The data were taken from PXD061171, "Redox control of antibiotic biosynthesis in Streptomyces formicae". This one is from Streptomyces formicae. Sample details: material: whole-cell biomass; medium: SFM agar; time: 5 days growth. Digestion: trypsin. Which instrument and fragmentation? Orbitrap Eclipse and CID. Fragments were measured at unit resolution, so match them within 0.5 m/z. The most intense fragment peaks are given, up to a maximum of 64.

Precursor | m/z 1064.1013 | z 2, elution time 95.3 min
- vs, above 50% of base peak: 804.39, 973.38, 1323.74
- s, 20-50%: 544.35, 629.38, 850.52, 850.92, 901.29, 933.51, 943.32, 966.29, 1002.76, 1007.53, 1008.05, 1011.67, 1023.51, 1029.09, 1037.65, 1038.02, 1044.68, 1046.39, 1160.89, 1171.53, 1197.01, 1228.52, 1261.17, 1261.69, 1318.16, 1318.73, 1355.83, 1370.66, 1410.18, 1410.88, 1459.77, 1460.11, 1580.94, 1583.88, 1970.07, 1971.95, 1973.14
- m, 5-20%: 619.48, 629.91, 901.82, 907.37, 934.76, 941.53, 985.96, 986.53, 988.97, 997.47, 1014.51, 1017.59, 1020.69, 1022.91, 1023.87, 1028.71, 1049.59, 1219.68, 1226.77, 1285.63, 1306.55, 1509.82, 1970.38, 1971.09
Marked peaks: 544.35 (y5), 1014.51 (y9), 1323.74 (y12), 1509.82 (y14), 1580.94 (y15), 804.39 (b5), 1355.83 (b10), 1583.88 (b12), 1226.77 (b9 or y11)
Sequence: [+304.2071]-LEAGEPVLLEIDLQGAR [99%]
Elemental formula: C88[13C]7H160N22[15N]2O30
Precursor mass error: -1.3 ppm
Explained intensity: 20%
Bonds covered: 6 of 16
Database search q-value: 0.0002
Organism: Streptomyces formicae
Residues whose order the peaks leave open: L1-E2, G4-E5, P6-L8, L9-E10, I11-D12, L13-R17